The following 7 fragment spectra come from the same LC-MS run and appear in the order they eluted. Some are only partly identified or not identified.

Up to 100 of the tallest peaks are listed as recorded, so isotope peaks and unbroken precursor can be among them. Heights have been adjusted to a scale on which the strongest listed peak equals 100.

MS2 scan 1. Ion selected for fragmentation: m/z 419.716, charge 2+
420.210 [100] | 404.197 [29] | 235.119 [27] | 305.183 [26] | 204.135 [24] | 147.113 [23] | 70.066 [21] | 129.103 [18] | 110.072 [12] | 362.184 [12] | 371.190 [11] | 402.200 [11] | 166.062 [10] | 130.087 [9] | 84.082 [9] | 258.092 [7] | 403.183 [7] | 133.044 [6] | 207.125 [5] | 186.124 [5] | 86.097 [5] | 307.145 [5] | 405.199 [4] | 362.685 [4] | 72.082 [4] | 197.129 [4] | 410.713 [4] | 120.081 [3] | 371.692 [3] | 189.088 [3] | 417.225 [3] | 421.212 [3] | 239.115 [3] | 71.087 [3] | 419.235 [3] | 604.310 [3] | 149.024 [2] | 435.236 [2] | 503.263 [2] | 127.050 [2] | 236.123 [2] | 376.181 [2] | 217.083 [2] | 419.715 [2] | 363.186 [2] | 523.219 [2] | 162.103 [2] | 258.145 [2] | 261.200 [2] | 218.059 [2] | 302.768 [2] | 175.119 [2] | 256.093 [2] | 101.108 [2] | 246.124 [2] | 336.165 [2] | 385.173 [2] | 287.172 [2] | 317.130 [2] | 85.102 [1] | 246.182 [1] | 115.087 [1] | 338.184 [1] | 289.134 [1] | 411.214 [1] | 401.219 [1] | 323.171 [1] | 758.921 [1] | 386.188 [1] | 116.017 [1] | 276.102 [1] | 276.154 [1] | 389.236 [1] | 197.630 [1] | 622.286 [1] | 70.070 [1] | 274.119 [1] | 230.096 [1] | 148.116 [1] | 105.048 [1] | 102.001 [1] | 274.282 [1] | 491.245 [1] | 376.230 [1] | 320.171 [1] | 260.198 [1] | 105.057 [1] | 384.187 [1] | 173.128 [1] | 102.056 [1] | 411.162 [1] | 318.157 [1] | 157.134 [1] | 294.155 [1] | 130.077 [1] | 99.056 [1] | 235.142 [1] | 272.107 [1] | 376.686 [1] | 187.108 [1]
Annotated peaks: 70.066 (imm. P); 72.082 (imm. V); 84.082 (imm. K-NH3); 101.108 (imm. K); 110.072 (imm. H); 129.103 (y1-H2O); 130.087 (y1-NH3); 133.044 (imm. C(cam)); 147.113 (y1); 148.116 (y1 M+1); 197.129 (int VP); 207.125 (a2); 230.096 (int PC[+57.0215]-CO); 235.119 (b2); 236.123 (b2 M+1); 239.115 (int HT); 258.092 (int PC[+57.0215]); 289.134 (y2-H2O); 307.145 (y2); 318.157 (b3-H2O); 320.171 (int HTV-H2O); 336.165 (b3); 338.184 (int HTV); 362.184 (y6-H2O++); 362.685 (y6-H2O++ M+1); 363.186 (y6-H2O++ M+2); 371.190 (y6++); 371.692 (y6++ M+1); 386.188 (y3-H2O); 404.197 (y3); 405.199 (y3 M+1); 410.713 (precursor-H2O++); 411.214 (precursor-H2O++ M+1); 417.225 (b4-H2O); 419.715 (precursor++); 435.236 (b4); 503.263 (y4); 604.310 (y5)
Peptide matches:
1. PHTVPC[+57.0215]K | 0.99

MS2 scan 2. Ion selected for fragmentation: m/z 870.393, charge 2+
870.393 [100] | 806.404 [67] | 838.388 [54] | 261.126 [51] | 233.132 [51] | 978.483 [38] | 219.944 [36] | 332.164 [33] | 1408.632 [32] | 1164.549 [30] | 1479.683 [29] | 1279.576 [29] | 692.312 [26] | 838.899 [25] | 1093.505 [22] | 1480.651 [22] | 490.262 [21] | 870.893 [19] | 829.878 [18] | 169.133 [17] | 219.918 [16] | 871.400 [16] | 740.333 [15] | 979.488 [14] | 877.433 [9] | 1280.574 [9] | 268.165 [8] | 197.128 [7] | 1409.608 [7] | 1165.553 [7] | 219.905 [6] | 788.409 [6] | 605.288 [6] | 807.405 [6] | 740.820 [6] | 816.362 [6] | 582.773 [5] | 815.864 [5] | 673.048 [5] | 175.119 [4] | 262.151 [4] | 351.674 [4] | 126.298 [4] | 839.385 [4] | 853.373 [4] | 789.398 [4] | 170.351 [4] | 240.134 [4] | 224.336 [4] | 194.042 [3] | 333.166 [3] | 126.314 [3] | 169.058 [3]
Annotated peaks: 175.119 (y1); 197.128 (b2-CH4SO); 233.132 (a2); 261.126 (b2); 262.151 (y2); 268.165 (b3-CH4SO); 332.164 (b3); 333.166 (b3 M+1); 490.262 (y4); 582.773 (y10++); 605.288 (y5); 692.312 (y6); 740.333 (y13++); 838.388 (precursor-CH4SO++); 870.393 (precursor++); 870.893 (precursor++ M+1); 871.400 (precursor++ M+2); 877.433 (y7); 978.483 (y8); 979.488 (y8 M+1); 1093.505 (y9); 1164.549 (y10); 1165.553 (y10 M+1); 1279.576 (y11); 1280.574 (y11 M+1); 1408.632 (y12)
Peptide matches:
1. M[+15.9949]LAEDADTK[+57.0215]SDEVSR | 0.90

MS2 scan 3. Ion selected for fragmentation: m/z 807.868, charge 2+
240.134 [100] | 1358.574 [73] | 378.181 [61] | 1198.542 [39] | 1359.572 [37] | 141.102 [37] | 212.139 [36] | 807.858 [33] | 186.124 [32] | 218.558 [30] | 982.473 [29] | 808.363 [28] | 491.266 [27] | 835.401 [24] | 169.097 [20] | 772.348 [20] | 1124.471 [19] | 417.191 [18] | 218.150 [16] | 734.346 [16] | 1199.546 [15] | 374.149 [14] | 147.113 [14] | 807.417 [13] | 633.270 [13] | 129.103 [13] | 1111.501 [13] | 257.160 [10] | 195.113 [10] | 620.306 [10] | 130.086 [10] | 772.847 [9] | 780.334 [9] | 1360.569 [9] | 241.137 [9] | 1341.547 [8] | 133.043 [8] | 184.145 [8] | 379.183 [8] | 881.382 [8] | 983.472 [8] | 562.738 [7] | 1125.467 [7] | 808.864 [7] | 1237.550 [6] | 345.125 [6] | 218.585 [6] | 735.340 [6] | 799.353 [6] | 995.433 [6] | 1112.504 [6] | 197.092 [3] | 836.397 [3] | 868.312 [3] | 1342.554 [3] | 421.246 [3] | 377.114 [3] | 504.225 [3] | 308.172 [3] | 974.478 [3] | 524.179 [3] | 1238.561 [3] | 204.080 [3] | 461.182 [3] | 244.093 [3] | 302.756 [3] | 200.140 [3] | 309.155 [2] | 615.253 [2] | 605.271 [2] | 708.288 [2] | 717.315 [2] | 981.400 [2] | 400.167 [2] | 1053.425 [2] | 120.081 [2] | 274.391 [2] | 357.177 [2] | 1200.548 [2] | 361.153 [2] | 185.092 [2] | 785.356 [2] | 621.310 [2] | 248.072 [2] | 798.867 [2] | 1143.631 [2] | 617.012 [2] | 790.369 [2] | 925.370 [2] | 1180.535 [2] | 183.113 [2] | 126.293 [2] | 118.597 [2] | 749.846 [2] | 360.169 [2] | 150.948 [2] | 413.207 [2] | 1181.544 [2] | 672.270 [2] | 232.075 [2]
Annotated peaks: 120.081 (imm. F); 129.103 (y1-H2O); 130.086 (y1-NH3); 133.043 (imm. C(cam)); 147.113 (y1); 200.140 (y2-H2O); 204.080 (int C[+57.0215]A-CO); 218.150 (y2); 232.075 (int C[+57.0215]A); 240.134 (b2-NH3); 241.137 (b2-NH3 M+1); 244.093 (int NE); 248.072 (int C[+57.0215]S); 257.160 (b2); 357.177 (int NEI); 360.169 (y3-H2O); 361.153 (y3-NH3); 377.114 (int C[+57.0215]SE); 378.181 (y3); 379.183 (y3 M+1); 400.167 (b3-NH3); 417.191 (b3); 491.266 (y4); 504.225 (b4); 524.179 (int C[+57.0215]SEF); 562.738 (b9++); 605.271 (a5); 615.253 (b5-H2O); 620.306 (y5); 621.310 (y5 M+1); 633.270 (b5); 717.315 (y6-NH3); 734.346 (y6); 772.348 (y12++); 772.847 (y12++ M+1); 780.334 (b6); 798.867 (precursor-H2O++); 799.353 (precursor-NH3++); 835.401 (y7); 836.397 (y7 M+1); 881.382 (b7); 982.473 (y8); 983.472 (y8 M+1); 995.433 (b8); 1111.501 (y9); 1112.504 (y9 M+1); 1124.471 (b9); 1125.467 (b9 M+1); 1180.535 (y10-H2O); 1181.544 (y10-H2O M+1); 1198.542 (y10); 1199.546 (y10 M+1); 1200.548 (y10 M+2); 1237.550 (b10); 1238.561 (b10 M+1); 1341.547 (y11-NH3); 1342.554 (y11-NH3 M+1); 1358.574 (y11); 1359.572 (y11 M+1); 1360.569 (y11 M+2)
Peptide matches:
1. AK[+57.0215]C[+57.0215]SEFTNEIC[+57.0215]AK | 0.75
2. anything else | 0.25

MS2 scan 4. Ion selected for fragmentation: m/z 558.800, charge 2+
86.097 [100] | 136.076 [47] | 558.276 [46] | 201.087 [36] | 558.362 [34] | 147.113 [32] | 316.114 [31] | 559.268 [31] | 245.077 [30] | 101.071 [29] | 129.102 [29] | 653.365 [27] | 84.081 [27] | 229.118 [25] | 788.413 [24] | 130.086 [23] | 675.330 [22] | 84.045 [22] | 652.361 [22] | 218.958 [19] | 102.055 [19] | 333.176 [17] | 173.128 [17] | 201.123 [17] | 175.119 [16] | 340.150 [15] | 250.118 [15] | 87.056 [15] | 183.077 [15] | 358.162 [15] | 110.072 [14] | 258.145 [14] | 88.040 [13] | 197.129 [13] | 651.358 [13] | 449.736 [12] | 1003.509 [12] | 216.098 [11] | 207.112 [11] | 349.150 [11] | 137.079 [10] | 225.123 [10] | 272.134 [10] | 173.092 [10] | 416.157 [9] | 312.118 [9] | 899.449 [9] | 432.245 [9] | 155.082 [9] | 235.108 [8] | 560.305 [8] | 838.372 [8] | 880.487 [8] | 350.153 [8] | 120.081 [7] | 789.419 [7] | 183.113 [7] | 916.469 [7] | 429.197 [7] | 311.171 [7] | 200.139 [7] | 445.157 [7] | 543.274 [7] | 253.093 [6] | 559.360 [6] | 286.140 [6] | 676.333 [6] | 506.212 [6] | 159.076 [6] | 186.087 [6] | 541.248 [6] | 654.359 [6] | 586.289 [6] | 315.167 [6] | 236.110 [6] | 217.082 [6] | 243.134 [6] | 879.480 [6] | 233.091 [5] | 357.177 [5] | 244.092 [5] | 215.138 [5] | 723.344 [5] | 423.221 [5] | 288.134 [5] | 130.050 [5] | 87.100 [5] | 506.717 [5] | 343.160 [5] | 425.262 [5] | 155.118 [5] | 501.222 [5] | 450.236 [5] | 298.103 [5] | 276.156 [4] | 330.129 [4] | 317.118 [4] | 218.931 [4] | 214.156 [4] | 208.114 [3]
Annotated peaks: 84.045 (imm. Q-NH3); 84.081 (imm. K-NH3); 86.097 (imm. L/I); 87.100 (imm. L/I M+1); 88.040 (imm. D); 101.071 (imm. Q); 129.102 (y1-H2O); 130.086 (y1-NH3); 147.113 (y1); 173.128 (a2); 183.113 (b2-H2O); 201.123 (b2); 311.171 (b3-H2O); 315.167 (y2-H2O); 333.176 (y2); 343.160 (int DQV); 357.177 (int QLD); 432.245 (y3); 449.736 (y7-H2O++); 450.236 (y7-H2O++ M+1); 543.274 (y4-NH3); 675.330 (y5); 676.333 (y5 M+1); 788.413 (y6); 789.419 (y6 M+1); 899.449 (y7-NH3); 916.469 (y7); 1003.509 (y8)
Peptide matches:
1. LSQLDQVE[+57.0215]K | 0.75
2. anything else | 0.25

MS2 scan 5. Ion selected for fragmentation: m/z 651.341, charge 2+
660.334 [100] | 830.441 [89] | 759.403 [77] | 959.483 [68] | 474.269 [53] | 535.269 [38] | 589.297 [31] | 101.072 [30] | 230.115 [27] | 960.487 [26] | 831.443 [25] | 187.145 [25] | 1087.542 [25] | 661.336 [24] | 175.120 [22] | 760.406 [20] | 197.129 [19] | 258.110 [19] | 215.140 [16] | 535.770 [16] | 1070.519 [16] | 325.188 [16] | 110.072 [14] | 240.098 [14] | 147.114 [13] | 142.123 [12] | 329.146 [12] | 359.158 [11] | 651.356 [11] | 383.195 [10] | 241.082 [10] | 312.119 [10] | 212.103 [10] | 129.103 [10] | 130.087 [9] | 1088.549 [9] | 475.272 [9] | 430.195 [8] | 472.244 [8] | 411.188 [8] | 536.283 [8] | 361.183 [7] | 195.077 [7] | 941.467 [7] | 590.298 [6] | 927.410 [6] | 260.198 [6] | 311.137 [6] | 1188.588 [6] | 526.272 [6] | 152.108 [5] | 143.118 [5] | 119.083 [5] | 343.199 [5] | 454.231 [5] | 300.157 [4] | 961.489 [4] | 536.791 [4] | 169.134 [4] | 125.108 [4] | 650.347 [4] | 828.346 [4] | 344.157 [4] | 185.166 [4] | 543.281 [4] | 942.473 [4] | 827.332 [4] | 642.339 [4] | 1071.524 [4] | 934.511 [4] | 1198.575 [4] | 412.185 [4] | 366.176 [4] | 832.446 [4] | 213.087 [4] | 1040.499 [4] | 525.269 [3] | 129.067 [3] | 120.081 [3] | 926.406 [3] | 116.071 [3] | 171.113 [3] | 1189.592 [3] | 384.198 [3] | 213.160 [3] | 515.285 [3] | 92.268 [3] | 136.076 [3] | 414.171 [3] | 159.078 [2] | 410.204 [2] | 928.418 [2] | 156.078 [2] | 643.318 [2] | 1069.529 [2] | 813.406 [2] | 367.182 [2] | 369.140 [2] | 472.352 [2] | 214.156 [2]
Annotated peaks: 101.072 (imm. Q); 143.118 (int AV-CO); 171.113 (int AV); 175.120 (y1); 187.145 (a2); 197.129 (b2-H2O); 212.103 (int TQ-H2O); 215.140 (b2); 230.115 (int TQ); 240.098 (int QE-H2O); 258.110 (int QE); 300.157 (int LE[+57.0215]); 311.137 (int QEA-H2O); 325.188 (b3-H2O); 329.146 (int QEA); 343.199 (b3); 344.157 (y2-NH3); 359.158 (int TQE); 361.183 (y2); 430.195 (int TQEA); 454.231 (b4-H2O); 472.244 (b4); 474.269 (y3); 475.272 (y3 M+1); 515.285 (a5); 525.269 (b5-H2O); 535.269 (y9-H2O++); 535.770 (y9-H2O++ M+1); 543.281 (b5); 589.297 (y4); 590.298 (y4 M+1); 660.334 (y5); 661.336 (y5 M+1); 759.403 (y6); 760.406 (y6 M+1); 813.406 (y7-NH3); 830.441 (y7); 831.443 (y7 M+1); 832.446 (y7 M+2); 941.467 (y8-H2O); 942.473 (y8-H2O M+1); 959.483 (y8); 960.487 (y8 M+1); 961.489 (y8 M+2); 1069.529 (y9-H2O); 1070.519 (y9-NH3); 1071.524 (y9-NH3 M+1); 1087.542 (y9); 1088.549 (y9 M+1); 1188.588 (y10); 1189.592 (y10 M+1)
Peptide matches:
1. LTQEAVADLE[+57.0215]R | 0.90

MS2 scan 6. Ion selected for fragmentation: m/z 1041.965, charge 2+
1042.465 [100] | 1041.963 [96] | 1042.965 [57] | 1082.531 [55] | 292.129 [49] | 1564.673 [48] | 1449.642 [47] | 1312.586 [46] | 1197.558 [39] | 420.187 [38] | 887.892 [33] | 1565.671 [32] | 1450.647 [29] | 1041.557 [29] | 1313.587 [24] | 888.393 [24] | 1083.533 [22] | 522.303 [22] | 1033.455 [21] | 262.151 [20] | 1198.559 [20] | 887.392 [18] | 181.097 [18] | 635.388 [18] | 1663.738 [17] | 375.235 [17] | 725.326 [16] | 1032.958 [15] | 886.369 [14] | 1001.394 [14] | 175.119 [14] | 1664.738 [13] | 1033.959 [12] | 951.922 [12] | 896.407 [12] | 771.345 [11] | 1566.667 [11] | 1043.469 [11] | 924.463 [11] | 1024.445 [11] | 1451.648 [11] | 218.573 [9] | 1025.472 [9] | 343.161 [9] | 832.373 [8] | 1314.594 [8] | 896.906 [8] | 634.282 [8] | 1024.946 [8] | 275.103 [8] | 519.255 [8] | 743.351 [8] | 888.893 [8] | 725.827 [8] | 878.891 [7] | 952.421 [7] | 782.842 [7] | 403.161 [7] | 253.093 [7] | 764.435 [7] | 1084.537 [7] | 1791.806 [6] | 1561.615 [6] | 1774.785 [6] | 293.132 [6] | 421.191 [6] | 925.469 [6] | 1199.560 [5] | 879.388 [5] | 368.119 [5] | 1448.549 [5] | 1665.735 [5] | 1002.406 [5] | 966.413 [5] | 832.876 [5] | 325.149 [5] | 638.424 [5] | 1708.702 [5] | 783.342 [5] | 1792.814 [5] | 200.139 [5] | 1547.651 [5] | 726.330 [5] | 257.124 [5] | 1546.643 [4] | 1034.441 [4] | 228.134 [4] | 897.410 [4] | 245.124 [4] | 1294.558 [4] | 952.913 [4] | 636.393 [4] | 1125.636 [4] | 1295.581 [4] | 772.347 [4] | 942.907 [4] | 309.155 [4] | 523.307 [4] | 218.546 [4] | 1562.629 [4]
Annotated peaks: 175.119 (y1); 200.139 (int QV-CO); 228.134 (int QV); 245.124 (y2-NH3); 253.093 (int DH); 257.124 (int QQ); 262.151 (y2); 275.103 (b2-NH3); 292.129 (b2); 293.132 (b2 M+1); 343.161 (int QVD); 368.119 (int DHD); 375.235 (y3); 403.161 (b3-NH3); 420.187 (b3); 421.191 (b3 M+1); 519.255 (b4); 522.303 (y4); 523.307 (y4 M+1); 634.282 (b5); 635.388 (y5); 636.393 (y5 M+1); 725.326 (y12++); 725.827 (y12++ M+1); 726.330 (y12++ M+2); 743.351 (a6); 764.435 (y6); 771.345 (b6); 772.347 (b6 M+1); 782.842 (y13++); 783.342 (y13++ M+1); 832.373 (y14++); 832.876 (y14++ M+1); 886.369 (b7); 887.392 (y15-H2O++); 887.892 (y15-NH3++); 888.393 (y15-NH3++ M+1); 888.893 (y15-NH3++ M+2); 896.407 (y15++); 896.906 (y15++ M+1); 897.410 (y15++ M+2); 924.463 (y7); 925.469 (y7 M+1); 951.922 (y16-NH3++); 952.421 (y16-NH3++ M+1); 1001.394 (b8); 1002.406 (b8 M+1); 1032.958 (precursor-H2O++); 1033.455 (precursor-NH3++); 1033.959 (precursor-NH3++ M+1); 1041.963 (precursor++); 1042.465 (precursor++ M+1); 1042.965 (precursor++ M+2); 1043.469 (precursor++ M+3); 1082.531 (y9); 1083.533 (y9 M+1); 1084.537 (y9 M+2); 1197.558 (y10); 1198.559 (y10 M+1); 1199.560 (y10 M+2); 1312.586 (y11); 1313.587 (y11 M+1); 1314.594 (y11 M+2); 1448.549 (b12); 1449.642 (y12); 1450.647 (y12 M+1); 1451.648 (y12 M+2); 1561.615 (b13); 1562.629 (b13 M+1); 1564.673 (y13); 1565.671 (y13 M+1); 1566.667 (y13 M+2); 1663.738 (y14); 1664.738 (y14 M+1); 1665.735 (y14 M+2); 1708.702 (b14); 1774.785 (y15-NH3); 1791.806 (y15); 1792.814 (y15 M+1)
Peptide matches:
1. YQQVDHDDGTC[+57.0215]ELFISR | 0.99

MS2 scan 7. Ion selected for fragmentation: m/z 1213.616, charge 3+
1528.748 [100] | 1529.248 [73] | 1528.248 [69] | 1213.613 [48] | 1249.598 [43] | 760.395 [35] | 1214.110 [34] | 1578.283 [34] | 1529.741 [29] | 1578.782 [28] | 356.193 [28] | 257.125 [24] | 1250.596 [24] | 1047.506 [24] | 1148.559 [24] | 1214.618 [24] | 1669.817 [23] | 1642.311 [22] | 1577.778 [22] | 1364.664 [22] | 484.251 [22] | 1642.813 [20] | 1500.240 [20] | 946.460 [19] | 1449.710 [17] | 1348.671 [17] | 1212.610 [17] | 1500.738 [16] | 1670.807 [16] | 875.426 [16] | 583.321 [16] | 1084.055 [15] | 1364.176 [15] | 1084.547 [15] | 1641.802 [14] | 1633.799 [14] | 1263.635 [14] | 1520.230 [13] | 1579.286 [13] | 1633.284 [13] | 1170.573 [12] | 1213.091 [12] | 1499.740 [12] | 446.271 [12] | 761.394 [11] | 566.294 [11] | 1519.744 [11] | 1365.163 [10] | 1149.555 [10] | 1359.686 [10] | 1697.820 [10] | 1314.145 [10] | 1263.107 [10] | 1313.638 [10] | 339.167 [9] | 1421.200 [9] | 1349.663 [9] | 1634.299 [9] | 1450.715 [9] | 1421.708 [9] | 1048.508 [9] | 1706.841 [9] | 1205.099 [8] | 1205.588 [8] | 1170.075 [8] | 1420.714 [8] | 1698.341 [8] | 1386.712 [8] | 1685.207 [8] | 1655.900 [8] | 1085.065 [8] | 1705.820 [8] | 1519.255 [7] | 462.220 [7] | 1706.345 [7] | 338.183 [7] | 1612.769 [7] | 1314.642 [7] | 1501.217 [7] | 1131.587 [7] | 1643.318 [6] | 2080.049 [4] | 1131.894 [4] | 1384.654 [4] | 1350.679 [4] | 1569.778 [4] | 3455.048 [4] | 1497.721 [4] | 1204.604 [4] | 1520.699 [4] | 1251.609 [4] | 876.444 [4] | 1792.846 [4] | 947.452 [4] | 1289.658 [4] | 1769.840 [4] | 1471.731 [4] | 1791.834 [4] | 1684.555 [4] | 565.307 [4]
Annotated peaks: 257.125 (int QQ); 338.183 (b3-H2O); 339.167 (b3-NH3); 356.193 (b3); 446.271 (y4); 484.251 (b4); 565.307 (b5-H2O); 566.294 (b5-NH3); 583.321 (b5); 760.395 (y7); 761.394 (y7 M+1); 875.426 (y8); 946.460 (y9); 1047.506 (y10); 1048.508 (y10 M+1); 1084.055 (y20++); 1084.547 (y20++ M+1); 1148.559 (y11); 1149.555 (y11 M+1); 1170.075 (y22++); 1170.573 (y22++ M+1); 1249.598 (y12); 1250.596 (y12 M+1); 1251.609 (y12 M+2); 1263.107 (y23++); 1313.638 (y24++); 1314.145 (y24++ M+1); 1314.642 (y24++ M+2); 1348.671 (y13); 1349.663 (y13 M+1); 1364.176 (y25++); 1420.714 (y26++); 1449.710 (y14); 1450.715 (y14 M+1); 1471.731 (b14); 1499.740 (y28++); 1500.240 (y28++ M+1); 1500.738 (y28++ M+2); 1519.255 (y29-H2O++); 1519.744 (y29-H2O++ M+1); 1528.248 (y29++); 1528.748 (y29++ M+1); 1529.248 (y29++ M+2); 1529.741 (y29++ M+3); 1577.778 (y30++); 1578.283 (y30++ M+1); 1578.782 (y30++ M+2); 1579.286 (y30++ M+3); 1612.769 (y15); 1633.284 (y31-NH3++); 1633.799 (y31-NH3++ M+1); 1634.299 (y31-NH3++ M+2); 1641.802 (y31++); 1642.311 (y31++ M+1); 1642.813 (y31++ M+2); 1643.318 (y31++ M+3); 1669.817 (y16); 1670.807 (y16 M+1); 1705.820 (y32++)
Peptide matches:
1. NIQQVGGTLTTWGDRELVGYTVTTTADNAETGLR picked at isotope +1 | 0.99

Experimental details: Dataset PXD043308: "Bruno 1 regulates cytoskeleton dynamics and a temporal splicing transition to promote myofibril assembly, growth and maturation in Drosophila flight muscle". This sample is of Drosophila melanogaster origin. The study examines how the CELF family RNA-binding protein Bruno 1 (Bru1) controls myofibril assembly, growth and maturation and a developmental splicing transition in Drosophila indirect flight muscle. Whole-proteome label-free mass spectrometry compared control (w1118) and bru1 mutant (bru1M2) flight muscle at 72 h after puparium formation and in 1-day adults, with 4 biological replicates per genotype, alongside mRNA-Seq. Sample details: material: flight muscle. The digest was prepared with trypsin. How were the spectra acquired? On Q Exactive HF, using HCD.